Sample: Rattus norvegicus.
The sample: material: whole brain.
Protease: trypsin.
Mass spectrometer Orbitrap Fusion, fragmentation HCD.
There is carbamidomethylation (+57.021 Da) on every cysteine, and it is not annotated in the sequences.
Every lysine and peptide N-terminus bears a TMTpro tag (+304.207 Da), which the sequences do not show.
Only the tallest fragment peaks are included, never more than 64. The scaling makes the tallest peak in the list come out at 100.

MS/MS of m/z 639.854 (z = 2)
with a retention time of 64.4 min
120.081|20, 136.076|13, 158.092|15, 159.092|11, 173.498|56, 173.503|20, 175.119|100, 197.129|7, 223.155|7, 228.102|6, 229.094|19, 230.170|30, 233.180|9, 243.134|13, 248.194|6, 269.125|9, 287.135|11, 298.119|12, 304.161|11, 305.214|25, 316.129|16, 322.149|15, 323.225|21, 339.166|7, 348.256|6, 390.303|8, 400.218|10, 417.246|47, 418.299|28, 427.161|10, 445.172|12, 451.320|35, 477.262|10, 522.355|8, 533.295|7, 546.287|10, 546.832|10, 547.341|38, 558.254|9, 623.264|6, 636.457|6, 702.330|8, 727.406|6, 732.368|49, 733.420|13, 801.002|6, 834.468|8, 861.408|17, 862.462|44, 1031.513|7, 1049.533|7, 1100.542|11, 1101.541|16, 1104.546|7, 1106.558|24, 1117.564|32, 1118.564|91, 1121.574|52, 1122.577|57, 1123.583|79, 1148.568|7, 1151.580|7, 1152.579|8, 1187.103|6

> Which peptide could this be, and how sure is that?
IEWELER, probability 99%

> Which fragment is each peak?
175.119 [y1], 304.161 [y2], 417.246 [y3], 546.287 [y4], 732.368 [y5], 861.408 [y6], 418.299 [b1], 547.341 [b2], 733.420 [b3], 862.462 [b4], 158.092 [y1-NH3], 287.135 [y2-NH3], 400.218 [y3-NH3], 390.303 [a1], 834.468 [a4], 427.161 [int(EWE-H2O)], 445.172 [int(EWE)], 558.254 [int(EWEL)], 159.092 [imm W], 305.214 [tag ion]

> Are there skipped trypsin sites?
No, none.

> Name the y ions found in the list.
y1, y2, y3, y4, y5 and y6.

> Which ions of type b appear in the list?
b1, b2, b3 and b4.

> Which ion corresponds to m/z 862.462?
The signal at m/z 862.462 is annotated b4: the first 4 residues (IEWE), charge 1+.